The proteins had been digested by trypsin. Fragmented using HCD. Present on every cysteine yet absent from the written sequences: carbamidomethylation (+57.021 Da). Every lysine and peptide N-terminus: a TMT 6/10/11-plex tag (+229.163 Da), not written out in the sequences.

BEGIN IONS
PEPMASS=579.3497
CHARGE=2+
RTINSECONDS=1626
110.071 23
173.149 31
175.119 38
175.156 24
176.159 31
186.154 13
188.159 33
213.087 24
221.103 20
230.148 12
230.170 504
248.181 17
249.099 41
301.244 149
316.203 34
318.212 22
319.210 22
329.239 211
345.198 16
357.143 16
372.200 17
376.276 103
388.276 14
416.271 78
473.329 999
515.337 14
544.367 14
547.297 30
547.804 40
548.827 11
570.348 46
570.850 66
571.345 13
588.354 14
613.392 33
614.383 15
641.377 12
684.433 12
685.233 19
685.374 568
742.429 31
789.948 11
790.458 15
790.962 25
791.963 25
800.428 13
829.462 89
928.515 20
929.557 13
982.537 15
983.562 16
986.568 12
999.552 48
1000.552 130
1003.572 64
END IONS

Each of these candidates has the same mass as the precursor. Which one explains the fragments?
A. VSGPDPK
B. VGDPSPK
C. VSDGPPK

The answer is A. Matched fragment ions of the b and y series: 9 for A, 5 for B and 7 for C.

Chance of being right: 0.90
Fragment ions: int PD (213.087); whole tag (230.170); a1 (301.244); b1 (329.239); int SGPD (357.143); y1 (376.276); a2 (388.276); b2 (416.271); y2 (473.329); b4 (570.348); y3 (588.354); b5 (685.374); y5 (742.429); y6 (829.462)